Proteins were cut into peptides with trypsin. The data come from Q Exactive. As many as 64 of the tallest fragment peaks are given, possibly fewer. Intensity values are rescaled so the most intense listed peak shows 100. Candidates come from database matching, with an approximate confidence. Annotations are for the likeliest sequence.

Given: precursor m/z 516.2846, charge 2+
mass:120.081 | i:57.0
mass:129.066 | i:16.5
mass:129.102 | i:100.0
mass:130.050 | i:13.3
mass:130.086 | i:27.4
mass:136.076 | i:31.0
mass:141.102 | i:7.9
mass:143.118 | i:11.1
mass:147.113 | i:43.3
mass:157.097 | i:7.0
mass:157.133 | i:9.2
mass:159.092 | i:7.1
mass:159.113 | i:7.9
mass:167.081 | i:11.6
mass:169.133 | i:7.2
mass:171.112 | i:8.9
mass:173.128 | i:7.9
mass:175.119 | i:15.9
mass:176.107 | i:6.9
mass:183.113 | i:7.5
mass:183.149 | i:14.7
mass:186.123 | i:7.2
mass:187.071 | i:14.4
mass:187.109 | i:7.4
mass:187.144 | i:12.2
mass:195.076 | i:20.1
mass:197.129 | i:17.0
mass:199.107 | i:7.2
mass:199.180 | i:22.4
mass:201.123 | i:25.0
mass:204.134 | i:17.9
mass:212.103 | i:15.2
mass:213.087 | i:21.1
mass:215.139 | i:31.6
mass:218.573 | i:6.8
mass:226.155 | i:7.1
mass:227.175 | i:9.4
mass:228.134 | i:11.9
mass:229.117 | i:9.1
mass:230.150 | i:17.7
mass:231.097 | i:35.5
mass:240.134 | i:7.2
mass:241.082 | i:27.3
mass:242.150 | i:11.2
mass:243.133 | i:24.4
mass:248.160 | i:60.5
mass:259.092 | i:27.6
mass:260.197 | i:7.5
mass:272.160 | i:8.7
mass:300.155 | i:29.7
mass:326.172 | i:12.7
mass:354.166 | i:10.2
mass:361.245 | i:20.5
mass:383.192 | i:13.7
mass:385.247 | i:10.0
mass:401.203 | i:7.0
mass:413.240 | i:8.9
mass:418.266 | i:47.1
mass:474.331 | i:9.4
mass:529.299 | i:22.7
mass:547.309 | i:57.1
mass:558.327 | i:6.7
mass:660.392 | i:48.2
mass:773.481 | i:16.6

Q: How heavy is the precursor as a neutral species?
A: 1030.555 Da. Working: subtract the proton mass 1.00728 from the m/z, then multiply by 2.

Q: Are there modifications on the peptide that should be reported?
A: Negative.

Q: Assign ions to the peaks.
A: 147.113 -> y1, 248.160 -> y2, 361.245 -> y3, 418.266 -> y4, 547.309 -> y5, 660.392 -> y6, 773.481 -> y7, 259.092 -> b2, 129.102 -> y1-H2O, 130.086 -> y1-NH3, 230.150 -> y2-H2O, 201.123 -> y4-NH3 2+, 529.299 -> y5-H2O, 241.082 -> b2-H2O, 354.166 -> b3-H2O, 231.097 -> a2, 272.160 -> internal GLT, 300.155 -> internal IEG, 401.203 -> internal EGLT, 413.240 -> internal IIEG

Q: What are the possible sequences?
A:
* EEIIEGLTK (confident)

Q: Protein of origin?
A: glutamine--fructose-6-phosphate transaminase (isomerizing) (CC77DRAFT_934046, A0A177DPG1, Alternaria alternata), residues 620 to 628; number of other genes with the same peptide: 1.

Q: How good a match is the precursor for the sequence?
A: Calculated m/z: 516.2846; error: 0.0 ppm.

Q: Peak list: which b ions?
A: b2.